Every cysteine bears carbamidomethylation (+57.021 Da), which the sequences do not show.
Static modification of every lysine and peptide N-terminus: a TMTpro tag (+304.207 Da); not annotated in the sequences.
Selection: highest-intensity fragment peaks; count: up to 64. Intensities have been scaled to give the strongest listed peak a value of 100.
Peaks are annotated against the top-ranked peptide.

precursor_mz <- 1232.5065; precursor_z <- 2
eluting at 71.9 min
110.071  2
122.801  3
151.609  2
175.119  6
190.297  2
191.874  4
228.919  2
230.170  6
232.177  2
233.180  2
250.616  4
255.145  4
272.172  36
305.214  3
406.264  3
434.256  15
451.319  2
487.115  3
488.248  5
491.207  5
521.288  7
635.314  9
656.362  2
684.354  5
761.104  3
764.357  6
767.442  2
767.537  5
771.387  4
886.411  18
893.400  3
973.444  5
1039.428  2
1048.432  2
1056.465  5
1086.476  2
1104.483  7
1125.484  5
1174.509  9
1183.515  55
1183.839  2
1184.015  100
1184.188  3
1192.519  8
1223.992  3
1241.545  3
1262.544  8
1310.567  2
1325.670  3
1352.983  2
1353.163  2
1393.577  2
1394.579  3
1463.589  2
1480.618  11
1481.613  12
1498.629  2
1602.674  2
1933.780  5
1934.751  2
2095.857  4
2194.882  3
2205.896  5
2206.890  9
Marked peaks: y1 (175.119); y2 (272.172); y4 (488.248); y5 (635.314); y6 (764.357); y7 (893.400); y8 (1056.465); b1 (434.256); b2 (521.288); b3 (684.354); b4 (771.387); b5 (886.411); b6 (973.444); b7 (1104.483); b8 (1241.545); y2-17 (255.145); y8-17 (1039.428); y9-98 (1125.484); y10-98 (1262.544); y11-98 (1393.577); y12-98 (1480.618); b7-18 (1086.476); b9-98 (1310.567); b11-98 (1602.674); a1 (406.264); a3 (656.362); p-98^2 (1183.515); p-17^2 (1223.992); imm H (110.071); tag ion (305.214); p-98^2+i (1184.015); y11-98+i (1394.579); y12-98+i (1481.613)
Best match: ESYSDSMHS(ph)YEEFSEPR (0.99)
Modifications: phosphorylation on S9 | Formula: C96[13C]7H148N23[15N]2O41PS | Monoisotopic mass: 2462.9898 Da | Error: +3.5 ppm | Backbone bonds with an ion: 15 of 16 | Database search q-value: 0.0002 | Taxon: Mus musculus | Residues whose order the peaks leave open: S14-E15

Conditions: Species sampled: Mus musculus. Conditions of this sample: material: whole brain; time: postnatal day 21; extract: phosphopeptide immunoaffinity enrichment. Cleaved with trypsin. Measured on Orbitrap Fusion (HCD).